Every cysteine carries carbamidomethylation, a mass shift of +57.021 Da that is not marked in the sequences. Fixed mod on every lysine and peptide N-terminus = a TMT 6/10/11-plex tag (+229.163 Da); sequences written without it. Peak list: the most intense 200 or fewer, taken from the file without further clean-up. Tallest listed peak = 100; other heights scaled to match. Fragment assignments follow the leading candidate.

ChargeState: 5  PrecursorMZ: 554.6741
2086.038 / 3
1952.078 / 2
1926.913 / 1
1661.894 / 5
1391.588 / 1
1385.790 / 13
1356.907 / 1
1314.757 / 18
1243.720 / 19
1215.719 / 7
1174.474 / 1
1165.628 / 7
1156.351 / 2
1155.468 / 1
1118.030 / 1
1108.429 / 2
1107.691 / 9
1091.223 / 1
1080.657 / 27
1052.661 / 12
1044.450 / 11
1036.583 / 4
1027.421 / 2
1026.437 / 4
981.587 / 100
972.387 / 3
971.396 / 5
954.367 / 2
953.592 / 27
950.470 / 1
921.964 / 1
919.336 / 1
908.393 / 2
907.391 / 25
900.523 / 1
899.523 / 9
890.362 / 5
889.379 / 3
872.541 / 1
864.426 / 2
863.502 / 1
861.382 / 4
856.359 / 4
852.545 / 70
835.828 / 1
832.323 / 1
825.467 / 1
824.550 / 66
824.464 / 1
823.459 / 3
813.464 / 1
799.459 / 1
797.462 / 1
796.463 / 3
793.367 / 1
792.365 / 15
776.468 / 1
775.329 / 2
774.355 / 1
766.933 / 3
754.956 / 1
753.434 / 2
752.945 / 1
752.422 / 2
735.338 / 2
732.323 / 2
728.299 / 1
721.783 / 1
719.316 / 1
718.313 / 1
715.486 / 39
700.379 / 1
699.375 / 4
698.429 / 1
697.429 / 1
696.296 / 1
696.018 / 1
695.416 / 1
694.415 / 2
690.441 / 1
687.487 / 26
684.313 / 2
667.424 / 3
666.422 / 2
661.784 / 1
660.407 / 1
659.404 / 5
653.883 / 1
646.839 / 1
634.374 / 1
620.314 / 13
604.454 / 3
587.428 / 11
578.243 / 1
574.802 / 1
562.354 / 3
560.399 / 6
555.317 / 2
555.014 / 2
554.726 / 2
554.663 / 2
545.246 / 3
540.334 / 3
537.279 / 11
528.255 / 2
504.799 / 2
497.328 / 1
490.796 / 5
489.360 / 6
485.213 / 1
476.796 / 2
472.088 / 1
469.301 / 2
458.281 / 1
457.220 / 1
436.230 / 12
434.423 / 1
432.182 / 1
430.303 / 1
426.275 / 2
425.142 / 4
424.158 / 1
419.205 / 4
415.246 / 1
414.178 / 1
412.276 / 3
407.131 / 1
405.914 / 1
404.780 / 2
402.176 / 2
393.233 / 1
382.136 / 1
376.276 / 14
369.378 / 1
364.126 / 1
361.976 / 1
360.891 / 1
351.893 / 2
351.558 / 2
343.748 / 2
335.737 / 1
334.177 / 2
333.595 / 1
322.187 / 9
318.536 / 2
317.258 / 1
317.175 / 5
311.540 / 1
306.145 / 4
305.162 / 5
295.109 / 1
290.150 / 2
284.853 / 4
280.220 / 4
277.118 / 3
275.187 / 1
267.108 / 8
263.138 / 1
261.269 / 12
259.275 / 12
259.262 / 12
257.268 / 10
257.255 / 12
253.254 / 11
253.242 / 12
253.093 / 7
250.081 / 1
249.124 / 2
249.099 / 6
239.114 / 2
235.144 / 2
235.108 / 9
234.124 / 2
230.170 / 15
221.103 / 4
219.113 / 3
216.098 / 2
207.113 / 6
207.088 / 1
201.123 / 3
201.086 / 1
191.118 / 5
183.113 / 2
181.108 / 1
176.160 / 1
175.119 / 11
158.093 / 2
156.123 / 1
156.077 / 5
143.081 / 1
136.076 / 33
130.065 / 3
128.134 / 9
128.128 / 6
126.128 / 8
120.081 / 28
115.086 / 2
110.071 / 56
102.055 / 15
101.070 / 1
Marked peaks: 981.59 = b4; 852.55 = b3; 824.55 = a3; 110.07 = imm. H; 715.49 = b2; 136.08 = imm. Y; 120.08 = imm. F; 953.59 = a4; 1080.66 = b5; 687.49 = a2; 907.39 = y8-CH4SO; 1243.72 = b6; 1314.76 = b7; 102.06 = imm. E; 792.37 = y7-CH4SO; 230.17 = whole tag; 620.31 = y5-CH4SO; 1385.79 = b8; 1052.66 = a5; 436.23 = y3; 587.43 = b1; 175.12 = y1; 1044.45 = y9-CH4SO; 537.28 = y4; 128.13 = reporter ion; 322.19 = y2; 235.11 = int. YA; 126.13 = reporter ion; 267.11 = int. HE; 1215.72 = a6; 253.09 = int. HN[+0.9840]; 249.10 = int. HE-H2O; 128.13 = reporter ion; 207.11 = int. YA-CO; 305.16 = y2-NH3; 1661.89 = b10; 191.12 = int. AF-CO; 971.40 = y8; 306.15 = int. YAA; 425.14 = int. HN[+0.9840]GD; 284.85 = b3+++; 856.36 = y7; 419.21 = y3-NH3; 219.11 = int. AF; 766.93 = b9++; 2086.04 = b14; 277.12 = int. FE; 334.18 = int. VYA; 235.14 = int. VY-CO; 158.09 = y1-NH3; 954.37 = y8-NH3; 908.39 = y8-CH4SO 13C; 684.31 = y5; 239.11 = int. HE-CO; 216.10 = int. TN; 735.34 = y6-CH4SO; 290.15 = int. AAF; 249.12 = int. FE-CO; 115.09 = int. AA-CO; 382.14 = int. EHN[+0.9840]; 414.18 = int. FEH; 360.89 = b5+++; 1391.59 = y12-CH4SO; 143.08 = int. AA; 101.07 = imm. Q; 263.14 = int. VY; 485.21 = int. AFEH; 415.25 = b6+++; 728.30 = y12++; 793.37 = y7-CH4SO 13C; 364.13 = int. EHN[+0.9840]-H2O; 696.02 = b14+++
Shortlist:
1. KQHEVYAAFEHN[+0.9840]GDM[+15.9949]TNFR | 98%
Mods: deamidation on N12 and oxidation on M15 | Precursor error: -1.5 ppm | Matched intensity: 71% | From protein: Vitellinogen open beta-sheet domain-containing protein (MGAL_10B011716, A0A8B6HL13) | Location: 2545-2563 | Taxon: Mytilus galloprovincialis

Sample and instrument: In terms of species, the sample is from Mytilus galloprovincialis. Sample conditions: material: oocytes; multiplexed conditions: seawater control, DMSO 1.5 M, ethylene glycol 1.5 M, each cryoprotectant with flash freezing or monitored slow freezing; fraction: 4. The protein sample was treated with trypsin for digestion. Acquired on LTQ Orbitrap Elite.